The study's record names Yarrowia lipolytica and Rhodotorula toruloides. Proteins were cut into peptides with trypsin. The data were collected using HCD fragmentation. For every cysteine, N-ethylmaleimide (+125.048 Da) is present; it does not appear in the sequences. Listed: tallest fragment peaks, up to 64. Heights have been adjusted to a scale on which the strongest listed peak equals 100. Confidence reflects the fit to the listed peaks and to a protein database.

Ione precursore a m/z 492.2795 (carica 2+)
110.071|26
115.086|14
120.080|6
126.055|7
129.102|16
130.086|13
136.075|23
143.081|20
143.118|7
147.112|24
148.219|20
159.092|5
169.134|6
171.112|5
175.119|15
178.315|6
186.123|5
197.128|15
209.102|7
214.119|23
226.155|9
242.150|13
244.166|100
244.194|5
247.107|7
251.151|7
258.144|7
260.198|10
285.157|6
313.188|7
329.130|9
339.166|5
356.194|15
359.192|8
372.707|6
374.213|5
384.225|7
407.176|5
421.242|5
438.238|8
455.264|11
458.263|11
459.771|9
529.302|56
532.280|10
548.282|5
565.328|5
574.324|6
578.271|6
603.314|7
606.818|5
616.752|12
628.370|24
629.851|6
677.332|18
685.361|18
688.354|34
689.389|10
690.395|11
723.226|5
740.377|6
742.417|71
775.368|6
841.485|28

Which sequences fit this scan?
1. AAVNVAVDPK (99%)

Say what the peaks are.
244.166 -> y2; 742.417 -> y7; 529.302 -> y5; 841.485 -> y8; 147.112 -> y1; 628.370 -> y6; 214.119 -> int. VN; 143.081 -> b2; 129.102 -> y1-H2O; 356.194 -> b4; 115.086 -> a2; 242.150 -> b3; 130.086 -> y1-NH3; 455.264 -> b5; 458.263 -> y4; 226.155 -> y2-H2O; 359.192 -> y3; 438.238 -> b5-NH3; 384.225 -> int. AVNV; 313.188 -> int. VNV; 143.118 -> int. AV-CO; 285.157 -> int. AVN; 186.123 -> int. VN-CO; 171.112 -> int. AV; 339.166 -> b4-NH3; 421.242 -> y8++